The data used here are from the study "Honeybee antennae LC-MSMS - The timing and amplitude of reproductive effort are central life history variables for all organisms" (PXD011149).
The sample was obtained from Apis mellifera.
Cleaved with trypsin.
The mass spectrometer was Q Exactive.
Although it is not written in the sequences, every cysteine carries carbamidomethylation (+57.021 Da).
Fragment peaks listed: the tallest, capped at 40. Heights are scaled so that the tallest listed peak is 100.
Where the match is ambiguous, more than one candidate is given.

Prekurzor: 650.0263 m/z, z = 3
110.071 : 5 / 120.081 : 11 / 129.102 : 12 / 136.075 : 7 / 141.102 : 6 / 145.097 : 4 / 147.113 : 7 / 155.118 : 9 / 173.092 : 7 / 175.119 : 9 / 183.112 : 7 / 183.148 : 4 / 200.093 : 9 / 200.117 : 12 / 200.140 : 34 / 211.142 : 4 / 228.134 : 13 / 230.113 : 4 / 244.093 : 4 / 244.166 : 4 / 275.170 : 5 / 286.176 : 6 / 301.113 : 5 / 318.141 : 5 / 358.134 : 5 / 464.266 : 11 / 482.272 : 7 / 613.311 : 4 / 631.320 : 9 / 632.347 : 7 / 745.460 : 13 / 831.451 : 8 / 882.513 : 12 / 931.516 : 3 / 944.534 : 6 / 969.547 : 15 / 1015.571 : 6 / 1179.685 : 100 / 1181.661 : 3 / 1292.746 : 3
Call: NIANDQLPLSHGSSLIIR
Match probability: 90%
Mods: none; Formula: C84H142N26O27; Intensity explained: 55%; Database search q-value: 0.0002; Protein match: Lachesin isoform X1 (414035, A0A7M7R7G1); Residues: 61-78; Species: Apis mellifera; Measured neutral mass: 1947.057 Da; Residues the ladder does not order: N1-I2, A3-L7, P8-L9, G12-I17
Identified fragments: immonium H = 110.071, y1 = 175.119, int LP-CO = 183.148, a2 = 200.140, int LP = 211.142, b2 = 228.134, int DQ = 244.093, int AND = 301.113, int NDQ = 358.134, y7 = 745.460, y8 = 882.513, y9 = 969.547, y11 = 1179.685